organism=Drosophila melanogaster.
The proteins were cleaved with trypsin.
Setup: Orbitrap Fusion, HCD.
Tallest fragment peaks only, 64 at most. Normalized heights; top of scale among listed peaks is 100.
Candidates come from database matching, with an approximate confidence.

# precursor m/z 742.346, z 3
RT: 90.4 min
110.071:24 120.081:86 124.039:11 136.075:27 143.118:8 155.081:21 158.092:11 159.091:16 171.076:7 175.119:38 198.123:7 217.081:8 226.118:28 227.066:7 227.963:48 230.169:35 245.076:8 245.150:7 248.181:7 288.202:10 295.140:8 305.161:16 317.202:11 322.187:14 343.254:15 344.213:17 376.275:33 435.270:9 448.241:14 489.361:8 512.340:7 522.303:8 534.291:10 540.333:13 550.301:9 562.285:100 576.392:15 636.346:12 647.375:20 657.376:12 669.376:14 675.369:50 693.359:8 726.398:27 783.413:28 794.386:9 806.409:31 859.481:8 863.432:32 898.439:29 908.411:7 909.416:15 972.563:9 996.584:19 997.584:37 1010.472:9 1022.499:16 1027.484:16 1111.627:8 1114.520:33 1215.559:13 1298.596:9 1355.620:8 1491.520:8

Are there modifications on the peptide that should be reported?
Yes. Reportable: a TMT 6/10/11-plex tag on the N-terminus and oxidation on M7.

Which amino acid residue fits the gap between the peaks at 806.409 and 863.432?
Subtraction gives 57.023, which matches the residue mass of glycine (G) (57.021).

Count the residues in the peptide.
The peptide has 17 residues.

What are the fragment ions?
175.119 y1 +R
322.187 y2 +F
435.270 y3 +I
522.303 y4 +S
636.346 y5 +N
783.413 y6 +F
898.439 y7 +D
1027.484 y8 +E
1114.520 y9 +S
1215.559 y10 +T
317.202 b1 +[TMT6plex]-S
448.241 b2 +M
562.285 b3 +N
675.369 b4 +I
806.409 b5 +M
863.432 b6 +G
1010.472 b7 +M[Oxidation]
158.092 y1-NH3
305.161 y2-NH3
1298.596 y11-CH4SO
1355.620 y12-CH4SO
534.291 a3
647.375 a4
217.081 int. SE
227.066 int. ED-H2O
245.076 int. ED
120.081 imm F
230.169 whole tag

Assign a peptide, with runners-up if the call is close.
[TMT6plex]-SMNIMGM[Oxidation]TSEDFNSIFR
Match confidence: very high, 99%
Next best: none in contention

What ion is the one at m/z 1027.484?
m/z: 1027.484 | Ion: y8 | Description: the last 8 residues (EDFNSIFR), charge 1+